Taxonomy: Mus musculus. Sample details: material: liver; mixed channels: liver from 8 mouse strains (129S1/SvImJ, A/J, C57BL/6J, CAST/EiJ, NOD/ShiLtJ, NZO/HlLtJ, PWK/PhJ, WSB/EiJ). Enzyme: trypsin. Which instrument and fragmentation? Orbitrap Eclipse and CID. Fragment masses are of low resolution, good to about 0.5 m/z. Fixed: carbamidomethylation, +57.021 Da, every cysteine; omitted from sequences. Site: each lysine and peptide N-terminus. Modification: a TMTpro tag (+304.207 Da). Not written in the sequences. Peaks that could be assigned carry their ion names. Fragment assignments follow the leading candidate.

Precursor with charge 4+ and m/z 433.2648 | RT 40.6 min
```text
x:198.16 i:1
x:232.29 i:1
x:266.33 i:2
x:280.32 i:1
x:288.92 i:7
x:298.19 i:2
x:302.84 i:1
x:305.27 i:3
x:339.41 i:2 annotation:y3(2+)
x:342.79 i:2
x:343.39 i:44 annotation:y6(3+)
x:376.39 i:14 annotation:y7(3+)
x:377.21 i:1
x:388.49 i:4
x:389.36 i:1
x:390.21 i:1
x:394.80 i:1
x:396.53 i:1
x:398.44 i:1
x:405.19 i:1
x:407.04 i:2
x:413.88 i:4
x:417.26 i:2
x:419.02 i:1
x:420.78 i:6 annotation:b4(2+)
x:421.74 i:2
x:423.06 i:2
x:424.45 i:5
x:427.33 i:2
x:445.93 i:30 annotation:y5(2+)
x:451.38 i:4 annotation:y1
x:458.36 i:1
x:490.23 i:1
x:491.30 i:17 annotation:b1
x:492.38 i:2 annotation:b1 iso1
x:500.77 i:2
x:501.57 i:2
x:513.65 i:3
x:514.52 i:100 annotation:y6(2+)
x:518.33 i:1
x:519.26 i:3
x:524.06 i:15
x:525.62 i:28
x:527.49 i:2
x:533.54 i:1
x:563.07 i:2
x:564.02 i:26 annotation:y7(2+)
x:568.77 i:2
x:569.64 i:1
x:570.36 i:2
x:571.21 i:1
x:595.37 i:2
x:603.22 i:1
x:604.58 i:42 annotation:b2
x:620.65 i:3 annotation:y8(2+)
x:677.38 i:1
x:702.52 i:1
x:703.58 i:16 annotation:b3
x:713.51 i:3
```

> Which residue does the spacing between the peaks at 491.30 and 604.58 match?
Observed difference: 113.28. Matching residue: leucine or isoleucine (L/I). Residue mass: 113.08.

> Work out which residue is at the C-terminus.
Lysine, i.e. K.

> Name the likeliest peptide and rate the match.
  WIVHGRPEK [99%]

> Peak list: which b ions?
b1, b2, b3 and b4.

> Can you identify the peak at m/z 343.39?
m/z 343.39: y6(3+), the last 6 residues (HGRPEK), charge 3+.

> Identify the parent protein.
Sarcosine dehydrogenase, mitochondrial (Sardh, Q99LB7), residues 428 to 436.

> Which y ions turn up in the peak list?
y1, y3, y5, y6, y7 and y8.